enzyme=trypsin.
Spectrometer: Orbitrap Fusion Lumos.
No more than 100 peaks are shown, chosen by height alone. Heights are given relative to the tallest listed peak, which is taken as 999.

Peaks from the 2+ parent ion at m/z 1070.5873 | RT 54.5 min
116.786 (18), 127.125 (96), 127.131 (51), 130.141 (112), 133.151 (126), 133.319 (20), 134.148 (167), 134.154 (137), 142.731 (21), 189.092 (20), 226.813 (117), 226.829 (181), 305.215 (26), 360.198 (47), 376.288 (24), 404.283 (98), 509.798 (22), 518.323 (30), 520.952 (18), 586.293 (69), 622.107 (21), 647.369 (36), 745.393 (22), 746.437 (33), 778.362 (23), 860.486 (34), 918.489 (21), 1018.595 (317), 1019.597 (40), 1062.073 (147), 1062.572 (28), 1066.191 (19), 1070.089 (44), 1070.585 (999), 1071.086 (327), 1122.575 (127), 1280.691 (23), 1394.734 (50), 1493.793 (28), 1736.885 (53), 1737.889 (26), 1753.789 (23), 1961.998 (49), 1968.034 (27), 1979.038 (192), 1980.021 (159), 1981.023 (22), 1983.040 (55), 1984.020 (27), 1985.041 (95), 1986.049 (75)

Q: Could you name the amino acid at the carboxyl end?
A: Arginine [R].

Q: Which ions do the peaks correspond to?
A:
| m/z | ion |
|---|---|
| 360.20 | y(3)+ |
| 586.29 | y(5)+ |
| 1018.60 | y(6)+ |
| 509.80 | y(6)++ |
| 1280.69 | y(8)+ |
| 1394.73 | y(9)+ |
| 1493.79 | y(10)+ |
| 1736.89 | y(12)+ |
| 404.28 | b(1)+ |
| 518.32 | b(2)+ |
| 647.37 | b(3)+ |
| 746.44 | b(4)+ |
| 860.49 | b(5)+ |
| 1122.58 | b(7)+ |
| 376.29 | a(1)+ |
| 1062.07 | p-NH3++ |
| 1070.59 | p++ |
| 305.22 | whole tag |
| 127.13 | reporter ion |
| 127.13 | reporter ion |
| 130.14 | reporter ion |
| 133.15 | reporter ion |
| 134.15 | reporter ion |
| 134.15 | reporter ion |
| 1019.60 | y(6)+ M+1 |
| 1062.57 | p-NH3++ M+1 |
| 1071.09 | p++ M+1 |
| 1737.89 | y(12)+ M+1 |

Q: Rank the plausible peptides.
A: (tmtpro)-VNEVNFDK(tmtpro)PENAR
Confidence: 99%
Also possible: none close